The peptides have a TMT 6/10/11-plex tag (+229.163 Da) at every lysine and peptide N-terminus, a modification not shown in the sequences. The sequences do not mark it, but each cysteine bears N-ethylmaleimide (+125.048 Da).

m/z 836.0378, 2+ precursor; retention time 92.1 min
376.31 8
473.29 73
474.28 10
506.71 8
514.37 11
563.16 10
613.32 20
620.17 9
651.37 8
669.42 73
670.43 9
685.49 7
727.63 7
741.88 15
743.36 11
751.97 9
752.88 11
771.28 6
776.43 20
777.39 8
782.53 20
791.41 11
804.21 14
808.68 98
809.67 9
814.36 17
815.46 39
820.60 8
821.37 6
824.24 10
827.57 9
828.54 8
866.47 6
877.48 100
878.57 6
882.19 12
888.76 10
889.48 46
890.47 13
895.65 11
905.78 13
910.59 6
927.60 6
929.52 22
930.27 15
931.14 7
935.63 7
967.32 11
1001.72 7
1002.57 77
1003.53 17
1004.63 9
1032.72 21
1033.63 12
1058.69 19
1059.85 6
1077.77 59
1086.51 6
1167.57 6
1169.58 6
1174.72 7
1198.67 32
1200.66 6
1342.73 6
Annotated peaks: 1002.57 -> b7; 473.29 -> y2; 669.42 -> y4; 889.48 -> b6; 1198.67 -> b9; 776.43 -> b5; 782.53 -> y5; 613.32 -> b4; 1058.69 -> y7; 1003.53 -> b7 M+1; 890.47 -> b6 M+1; 514.37 -> b3; 895.65 -> y6; 474.28 -> y2 M+1; 670.43 -> y4 M+1; 376.31 -> y1; 777.39 -> b5 M+1; 651.37 -> y4-H2O; 1342.73 -> y10; 1059.85 -> y7 M+1
Interpretation: VNAVYLLPVPK (firm)
Formula: C75[13C]8H137N15[15N]2O18; Theoretical neutral mass: 1670.0537 Da; Error: +4.4 ppm; Intensity explained: 42%; Backbone bonds with an ion: 8 of 10; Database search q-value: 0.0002

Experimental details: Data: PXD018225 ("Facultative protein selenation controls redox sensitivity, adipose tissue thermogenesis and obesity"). The specimen is from Mus musculus. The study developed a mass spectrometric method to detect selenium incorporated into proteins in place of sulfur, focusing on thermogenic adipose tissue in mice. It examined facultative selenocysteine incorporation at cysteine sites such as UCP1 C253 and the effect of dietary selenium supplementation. Enzymatic digestion was performed using trypsin. Recorded with CID fragmentation (instrument: LTQ Orbitrap Velos). Fragment m/z values are accurate only to about 0.5.